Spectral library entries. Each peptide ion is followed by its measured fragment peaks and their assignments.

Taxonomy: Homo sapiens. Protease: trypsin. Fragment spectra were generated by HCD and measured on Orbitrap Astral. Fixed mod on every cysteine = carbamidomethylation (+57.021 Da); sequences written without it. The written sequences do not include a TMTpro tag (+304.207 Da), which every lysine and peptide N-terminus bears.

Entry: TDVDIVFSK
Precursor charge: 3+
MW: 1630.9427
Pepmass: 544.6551
   Product m/z            int            ion
       120.081            233     immonium F
       136.076             76
       169.136             70
       194.646             50
       219.148             66
       233.141             47
       235.107             53    FS internal
       384.247             70
       406.263             53            b1+
       448.762             48
       451.319            310            y1+
       473.310             57
       474.274             96
       521.289            130            b2+
       530.808             47
       538.354            265            y2+
       564.407            117
       592.356             76            a3+
       620.357             85            b3+
       623.363             59
       649.351            121
       667.407             85        y3-H2O+
       676.360             70
       677.304             58
       685.414            415            y3+
       734.381            172
       735.383            999            b4+
       746.729             85
       784.486             87            y4+
       789.443             56
       790.449             85
       844.128             50
       848.463             70            b5+
       875.403             56
       892.427            265
       899.881             53
       929.720            119
       930.469             69
       947.534            127            b6+
      1029.027            132
Estimated probability: 99%

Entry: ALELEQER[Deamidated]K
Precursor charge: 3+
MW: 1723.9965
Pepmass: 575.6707
   Product m/z            int            ion
       113.070             49
       115.086             73
       194.649             51
       226.163             36           y1++
       230.169             46
       232.140             83
       240.097            131 EQ-H2O internal
       241.081             51
       243.134             46    LE internal
       258.107            137    EQ internal
       274.688             38
       296.192            130       y2-NH3++
       305.214             56        tag ion
       375.249             35
       376.251            140            b1+
       388.290             54
       405.703             37
       415.737             83
       451.318            809            y1+
       458.753             36
       489.335            255            b2+
       515.254             38
       547.341             49
       561.333             60
       564.291             74
       565.398             49
       590.382             85            a3+
       591.378            205        y2-NH3+
       595.353             47
       608.405             62            y2+
       618.377            999            b3+
       663.361             81
       703.467             50            a4+
       715.369             35
       720.420             88        y3-NH3+
       731.459            358            b4+
       737.453             48            y3+
       831.453             46
       848.478             39        y4-NH3+
       860.503            255            b5+
Estimated probability: 90%

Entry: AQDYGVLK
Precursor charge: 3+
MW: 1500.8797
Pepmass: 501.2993
   Product m/z            int            ion
       110.071            109
       120.080             52
       136.075            765     immonium Y
       143.081             59
       185.163             87
       227.069             68
       251.101             57
       282.180             62
       282.703             46           y2++
       305.213            190        tag ion
       348.255             86            a1+
       376.251            198            b1+
       391.707             46
       414.250             50
       416.268             60
       433.276             60
       434.294             65        y1-NH3+
       450.315             41
       451.318            686            y1+
       452.327             59
       469.748             89
       504.307            132            b2+
       526.288             98
       563.403             76
       564.403            994            y2+
       601.350             89
       618.337             61
       619.333            999            b3+
       639.522             99
       661.823             41
       700.402            118
       701.416             68
       720.490            202            y4+
       732.425             79
       782.400            278            b4+
       839.421            669            b5+
       905.121             63
       905.483            297
       910.508             98
       938.484            103            b6+
Estimated probability: 99%